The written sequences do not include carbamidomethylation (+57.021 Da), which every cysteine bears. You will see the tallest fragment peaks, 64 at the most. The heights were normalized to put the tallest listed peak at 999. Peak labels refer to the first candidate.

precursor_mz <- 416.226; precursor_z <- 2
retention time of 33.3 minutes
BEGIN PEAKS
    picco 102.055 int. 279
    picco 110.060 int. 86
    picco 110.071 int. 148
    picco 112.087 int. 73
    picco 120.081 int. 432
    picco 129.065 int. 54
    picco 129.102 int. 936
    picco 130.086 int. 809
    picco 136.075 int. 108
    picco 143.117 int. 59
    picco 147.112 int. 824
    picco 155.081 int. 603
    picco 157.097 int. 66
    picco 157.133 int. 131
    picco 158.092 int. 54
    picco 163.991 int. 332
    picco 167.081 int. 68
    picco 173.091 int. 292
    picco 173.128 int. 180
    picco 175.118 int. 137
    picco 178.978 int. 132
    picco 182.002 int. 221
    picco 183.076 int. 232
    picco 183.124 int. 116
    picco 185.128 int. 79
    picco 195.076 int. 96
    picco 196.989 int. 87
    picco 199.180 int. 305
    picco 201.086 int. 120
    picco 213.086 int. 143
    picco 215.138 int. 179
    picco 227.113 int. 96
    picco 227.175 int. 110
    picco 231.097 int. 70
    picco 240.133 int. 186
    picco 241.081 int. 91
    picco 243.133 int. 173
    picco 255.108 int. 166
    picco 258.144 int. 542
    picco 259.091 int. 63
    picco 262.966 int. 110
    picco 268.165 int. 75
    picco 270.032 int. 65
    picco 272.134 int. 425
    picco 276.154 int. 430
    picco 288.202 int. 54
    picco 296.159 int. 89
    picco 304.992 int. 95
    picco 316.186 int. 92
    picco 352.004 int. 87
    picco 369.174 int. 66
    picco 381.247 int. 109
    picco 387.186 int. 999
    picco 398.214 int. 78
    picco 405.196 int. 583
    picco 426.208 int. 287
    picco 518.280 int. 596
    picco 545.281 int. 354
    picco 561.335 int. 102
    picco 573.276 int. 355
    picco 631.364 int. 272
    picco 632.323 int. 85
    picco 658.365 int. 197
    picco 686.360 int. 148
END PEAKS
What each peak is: y1 +K (147.11), y2 +E (276.15), y3 +E (405.20), y4 +I (518.28), y5 +L (631.36), y5^2+ (316.19), b2 +EA (201.09), y1-H2O (129.10), y1-NH3 (130.09), y2-H2O (258.14), y3-H2O (387.19), b2-H2O (183.08), b3-H2O (296.16), a1 (102.06), a2 (173.09), internal AL-CO (157.13), internal AL (185.13), internal LI-CO (199.18), internal IE-CO (215.14), internal LI (227.18), internal EE-CO (231.10), internal EE-H2O (241.08), internal IE (243.13), internal EE (259.09)
Best match: EALIEEK (95%)
Calculated mass: 830.4385 Da | Explained intensity: 57% | Bonds covered: 5 of 6 | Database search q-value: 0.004

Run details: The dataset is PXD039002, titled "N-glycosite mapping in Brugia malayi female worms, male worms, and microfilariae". The origin of the sample is Brugia malayi. Sample details: material: microfilariae; time: microfilariae; treatment: PNGase F deglycosylation in 18O water; extract: total tryptic peptides (no enrichment). Digest: trypsin. The fragmentation method was HCD, and the measurements were made on Q Exactive.